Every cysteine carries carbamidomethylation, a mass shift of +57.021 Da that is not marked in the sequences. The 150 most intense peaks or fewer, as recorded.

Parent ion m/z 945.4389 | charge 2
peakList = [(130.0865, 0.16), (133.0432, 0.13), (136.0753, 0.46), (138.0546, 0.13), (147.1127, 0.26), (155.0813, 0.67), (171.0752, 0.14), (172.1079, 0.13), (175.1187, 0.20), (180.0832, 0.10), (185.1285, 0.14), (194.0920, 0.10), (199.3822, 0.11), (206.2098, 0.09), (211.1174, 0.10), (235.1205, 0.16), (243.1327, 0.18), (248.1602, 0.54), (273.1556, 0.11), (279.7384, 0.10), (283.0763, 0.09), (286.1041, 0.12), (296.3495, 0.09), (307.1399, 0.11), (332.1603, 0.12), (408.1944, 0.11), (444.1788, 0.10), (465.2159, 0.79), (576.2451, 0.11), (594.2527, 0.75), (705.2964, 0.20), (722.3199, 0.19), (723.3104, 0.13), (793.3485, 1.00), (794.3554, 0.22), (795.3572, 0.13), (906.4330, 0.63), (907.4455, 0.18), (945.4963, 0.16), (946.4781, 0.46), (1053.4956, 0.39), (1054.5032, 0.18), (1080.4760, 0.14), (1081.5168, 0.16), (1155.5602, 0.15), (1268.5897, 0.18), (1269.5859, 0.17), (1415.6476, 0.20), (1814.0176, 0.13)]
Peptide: (+43.01)-KTSDFNTFLAQEGCTK (prob. 0.99)
PTMs: carbamylation on the N-terminus; Error: +0.4 ppm; Matched intensity: 57%; Bonds covered: 13 of 15; Protein: Cysteine and histidine-rich domain-containing protein 1 (CHORDC1, Q9UHD1); Protein positions: 198-213; Organism: Homo sapiens; Measured neutral mass: 1888.863 Da; Residues whose order the peaks leave open: S3-D4, N6-T7
Interpreted peaks: 130.0865 y1-NH3; 133.0432 immonium C(cam); 147.1127 y1; 172.1079 b1; 185.1285 internal-LA; 248.1602 y2; 273.1556 b2; 408.1944 y3; 465.2159 y4; 576.2451 y5-H2O; 594.2527 y5; 722.3199 y6; 793.3485 y7; 794.3554 y7 isotope; 795.3572 y7 2nd isotope; 906.4330 y8; 1053.4956 y9; 1054.5032 y9 isotope; 1268.5897 y11; 1269.5859 y11 isotope; 1415.6476 y12

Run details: The biological source of the sample is Homo sapiens. Recorded for this sample: material: lung tissue; clinical group: lung squamous cell carcinoma tumor; method: label-free LC-MS/MS, Q Exactive, basic reversed-phase fractionation; fraction: bRPLC fraction 04. Enzyme: trypsin. Fragment ions were generated by HCD.